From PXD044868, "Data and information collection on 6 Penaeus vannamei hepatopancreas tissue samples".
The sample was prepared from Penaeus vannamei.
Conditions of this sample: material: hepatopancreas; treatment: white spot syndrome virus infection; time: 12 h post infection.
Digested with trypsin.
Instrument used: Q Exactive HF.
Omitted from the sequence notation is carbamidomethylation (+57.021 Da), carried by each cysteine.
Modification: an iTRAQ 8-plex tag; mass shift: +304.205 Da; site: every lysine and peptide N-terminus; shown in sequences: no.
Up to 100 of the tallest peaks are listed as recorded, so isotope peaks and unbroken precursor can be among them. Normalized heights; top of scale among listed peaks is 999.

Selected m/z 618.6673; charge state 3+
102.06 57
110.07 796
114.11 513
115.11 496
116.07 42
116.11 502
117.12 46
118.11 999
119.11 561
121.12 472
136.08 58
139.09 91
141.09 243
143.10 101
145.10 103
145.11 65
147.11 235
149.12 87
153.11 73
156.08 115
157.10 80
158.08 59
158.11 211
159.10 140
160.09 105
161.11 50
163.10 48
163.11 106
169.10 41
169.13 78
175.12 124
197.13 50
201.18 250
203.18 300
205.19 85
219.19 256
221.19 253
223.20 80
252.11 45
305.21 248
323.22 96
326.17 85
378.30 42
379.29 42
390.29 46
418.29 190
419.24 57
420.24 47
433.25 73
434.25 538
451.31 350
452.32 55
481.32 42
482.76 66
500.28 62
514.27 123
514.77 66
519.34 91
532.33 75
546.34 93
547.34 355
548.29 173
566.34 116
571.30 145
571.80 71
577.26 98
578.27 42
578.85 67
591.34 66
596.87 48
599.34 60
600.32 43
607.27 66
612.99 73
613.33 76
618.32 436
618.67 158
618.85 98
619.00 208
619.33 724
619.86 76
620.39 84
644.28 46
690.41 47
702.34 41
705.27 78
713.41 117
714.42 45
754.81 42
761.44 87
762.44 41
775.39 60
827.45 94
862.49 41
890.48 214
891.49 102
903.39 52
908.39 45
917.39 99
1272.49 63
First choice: IQSGAEHNFDK - very high
Modifications: only the fixed ones
Molecular formula: C67[13C]14H128N22[15N]2O25
Calculated monoisotopic mass: 1852.9893 Da
Explained intensity: 46%
Bonds covered: 8 of 10
Taxon: Penaeus vannamei
Measured neutral mass: 1852.980 Da
Order taken from the database: Q2-G4
What each peak is:
| m/z | ion |
|---|---|
| 102.06 | immonium E |
| 110.07 | immonium H |
| 114.11 | tag reporter |
| 115.11 | tag reporter |
| 116.11 | tag reporter |
| 117.12 | tag reporter |
| 118.11 | tag reporter |
| 119.11 | tag reporter |
| 121.12 | tag reporter |
| 390.29 | a1+ |
| 418.29 | b1+ |
| 451.31 | y1+ |
| 452.32 | y1+ 13C |
| 482.76 | y5++ |
| 514.27 | b7++ |
| 514.77 | b7++ 13C |
| 566.34 | y2+ |
| 571.30 | b8++ |
| 571.80 | b8++ 13C |
| 612.99 | parent-NH3+++ |
| 613.33 | parent-NH3+++ 13C |
| 618.67 | parent+++ |
| 619.00 | parent+++ 13C |
| 690.41 | b4+ |
| 702.34 | b10++ |
| 713.41 | y3+ |
| 714.42 | y3+ 13C |
| 761.44 | b5+ |
| 827.45 | y4+ |
| 862.49 | a6+ |
| 890.48 | b6+ |
| 891.49 | b6+ 13C |